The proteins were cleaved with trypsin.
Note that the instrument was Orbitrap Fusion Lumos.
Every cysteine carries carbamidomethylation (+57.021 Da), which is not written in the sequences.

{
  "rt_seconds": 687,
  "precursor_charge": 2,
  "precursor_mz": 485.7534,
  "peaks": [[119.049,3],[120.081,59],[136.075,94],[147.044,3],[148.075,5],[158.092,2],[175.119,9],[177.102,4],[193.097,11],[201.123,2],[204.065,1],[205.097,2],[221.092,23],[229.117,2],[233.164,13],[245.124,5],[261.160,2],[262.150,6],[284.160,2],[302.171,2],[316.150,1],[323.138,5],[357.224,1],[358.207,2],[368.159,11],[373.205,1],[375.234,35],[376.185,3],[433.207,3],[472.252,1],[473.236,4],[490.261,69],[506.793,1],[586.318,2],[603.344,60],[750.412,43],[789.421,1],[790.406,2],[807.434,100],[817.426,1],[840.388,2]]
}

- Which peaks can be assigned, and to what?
  175.119 = y1 | 262.150 = y2 | 375.234 = y3 | 490.261 = y4 | 603.344 = y5 | 750.412 = y6 | 807.434 = y7 | 221.092 = b2 | 368.159 = b3 | 158.092 = y1-NH3 | 245.124 = y2-NH3 | 357.224 = y3-H2O | 358.207 = y3-NH3 | 472.252 = y4-H2O | 473.236 = y4-NH3 | 586.318 = y5-NH3 | 789.421 = y7-H2O | 790.406 = y7-NH3 | 193.097 = a2 | 177.102 = GF-CO internal | 201.123 = LS internal | 205.097 = GF internal | 229.117 = ID internal | 233.164 = FI-CO internal | 261.160 = FI internal | 316.150 = DLS internal | 376.185 = FID internal | 433.207 = GFID internal | 120.081 = imm(F) | 136.075 = imm(Y)

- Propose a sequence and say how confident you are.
  * YGFIDLSR	very strong, 99%

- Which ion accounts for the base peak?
  The ion y7 accounts for m/z 807.434: the last 7 residues (GFIDLSR), charge 1+.

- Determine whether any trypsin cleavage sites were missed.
  None present.